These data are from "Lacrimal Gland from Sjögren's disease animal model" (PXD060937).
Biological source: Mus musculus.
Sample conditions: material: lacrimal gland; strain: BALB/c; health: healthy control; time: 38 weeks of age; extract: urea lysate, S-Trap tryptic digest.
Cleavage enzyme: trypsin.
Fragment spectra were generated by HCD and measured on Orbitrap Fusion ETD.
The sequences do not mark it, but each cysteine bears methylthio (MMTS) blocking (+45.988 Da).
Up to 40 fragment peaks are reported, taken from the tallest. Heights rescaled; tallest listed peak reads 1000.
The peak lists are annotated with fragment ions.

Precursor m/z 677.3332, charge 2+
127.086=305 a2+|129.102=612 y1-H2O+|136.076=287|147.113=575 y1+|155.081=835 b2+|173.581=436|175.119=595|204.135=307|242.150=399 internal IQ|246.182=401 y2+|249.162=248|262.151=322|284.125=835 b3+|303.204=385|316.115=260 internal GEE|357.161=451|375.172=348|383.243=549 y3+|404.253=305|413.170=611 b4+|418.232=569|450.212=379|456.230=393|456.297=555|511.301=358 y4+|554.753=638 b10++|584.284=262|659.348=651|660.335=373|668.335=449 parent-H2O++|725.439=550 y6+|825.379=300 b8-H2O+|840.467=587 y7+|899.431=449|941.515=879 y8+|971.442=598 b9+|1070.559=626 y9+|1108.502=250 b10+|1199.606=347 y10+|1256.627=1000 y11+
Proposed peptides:
* PGEETDTIQHVK (99%)
Theoretical neutral mass: 1352.6572 Da
Explained intensity: 62%
Bonds covered: 10 of 11
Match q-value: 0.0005
Protein's organism: Mus musculus
Specificity: one end was not made by the enzyme